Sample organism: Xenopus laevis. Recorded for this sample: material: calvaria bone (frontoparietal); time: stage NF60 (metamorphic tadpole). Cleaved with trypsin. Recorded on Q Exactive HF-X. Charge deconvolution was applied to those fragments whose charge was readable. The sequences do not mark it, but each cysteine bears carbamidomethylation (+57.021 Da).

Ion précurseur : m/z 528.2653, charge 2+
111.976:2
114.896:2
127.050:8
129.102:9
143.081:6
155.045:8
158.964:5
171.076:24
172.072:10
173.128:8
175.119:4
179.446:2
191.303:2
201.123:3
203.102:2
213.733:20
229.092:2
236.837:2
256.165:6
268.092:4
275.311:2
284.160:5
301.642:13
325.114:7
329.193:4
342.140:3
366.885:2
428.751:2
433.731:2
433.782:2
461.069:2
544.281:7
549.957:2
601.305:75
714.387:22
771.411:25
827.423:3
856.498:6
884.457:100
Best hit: GNP(ox)GIGSQGPR (good)
Mods: oxidation on P3 | Formula: C42H70N16O16 | Theoretical neutral mass: 1054.5156 Da | Precursor error: +0.5 ppm | Cleavages seen: 7 of 10 | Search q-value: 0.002 | Neutral mass: 1054.516 Da | Order not fixed by the main ion series: G1-N2, S7-Q8, G9-P10
Assignments:
143.08,internal P(ox)G-CO
155.05,b2-NH3
171.08,internal P(ox)G
172.07,b2
175.12,y1
268.09,b3-NH3
284.16,internal P(ox)GI
325.11,b4-NH3
329.19,y3
342.14,b4
433.73,y9-H2O(2+)
544.28,y5
601.31,y6
714.39,y7
771.41,y8
884.46,y9